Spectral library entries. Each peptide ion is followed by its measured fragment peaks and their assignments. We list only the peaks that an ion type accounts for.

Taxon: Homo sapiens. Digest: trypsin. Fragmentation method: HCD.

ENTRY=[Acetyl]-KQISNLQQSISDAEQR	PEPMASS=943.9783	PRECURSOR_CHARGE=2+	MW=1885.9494
1) (101.07 639) (imm(Q))
2) (143.12 1551) (a(1))
3) (175.12 914) (y(1))
4) (282.14 1854) (b(2)-NH3)
5) (299.17 10000) (b(2))
6) (303.18 2516) (y(2))
7) (412.25 3885) (b(3))
8) (432.22 894) (y(3))
9) (503.25 2977) (y(4))
10) (596.31 663) (b(5)-NH3)
11) (613.33 956) (b(5))
12) (618.28 1632) (y(5))
13) (705.32 6668) (y(6))
14) (709.38 1444) (b(6)-NH3)
15) (726.41 2095) (b(6))
16) (818.40 2467) (y(7))
17) (854.46 659) (b(7))
18) (905.44 5697) (y(8))
19) (934.97 1614) (parent-H2O^2)
20) (935.45 2485) (parent-NH3^2)
21) (1016.48 837) (y(9)-NH3)
22) (1033.48 3546) (y(9))
23) (1143.54 689) (y(10)-H2O)
24) (1144.52 1619) (y(10)-NH3)
25) (1161.55 4951) (y(10))
26) (1274.62 980) (y(11))
27) (1388.67 2589) (y(12))
28) (1458.66 773) (y(13)-NH3)
29) (1475.70 6461) (y(13))
30) (1571.78 704) (y(14)-NH3)
31) (1588.77 4398) (y(14))
Certainty: very strong

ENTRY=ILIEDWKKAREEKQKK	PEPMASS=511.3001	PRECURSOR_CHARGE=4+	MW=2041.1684
1) (101.07 1205) (imm(Q))
2) (102.06 2145) (imm(E))
3) (129.10 9346) (y(1)-H2O)
4) (130.09 1667) (y(1)-NH3)
5) (147.11 2450) (y(1))
6) (159.09 2031) (imm(W))
7) (199.18 10000) (a(2))
8) (227.18 3213) (b(2))
9) (275.21 989) (y(2))
10) (358.16 476) (int(IED))
11) (486.96 434) (y(11)^3)
12) (525.30 440) (y(12)^3)
13) (568.31 1273) (y(13)^3)
14) (572.84 1199) (y(9)^2)
15) (606.01 4414) (y(14)^3)
16) (636.89 920) (y(10)^2)
17) (643.70 1996) (y(15)^3)
18) (644.04 2585) (y(15)^3+i)
19) (729.93 2035) (y(11)^2)
20) (787.45 3276) (y(12)^2)
21) (842.96 789) (y(13)-H2O^2)
22) (843.46 1045) (y(13)-NH3^2)
23) (851.96 4238) (y(13)^2)
Certainty: very strong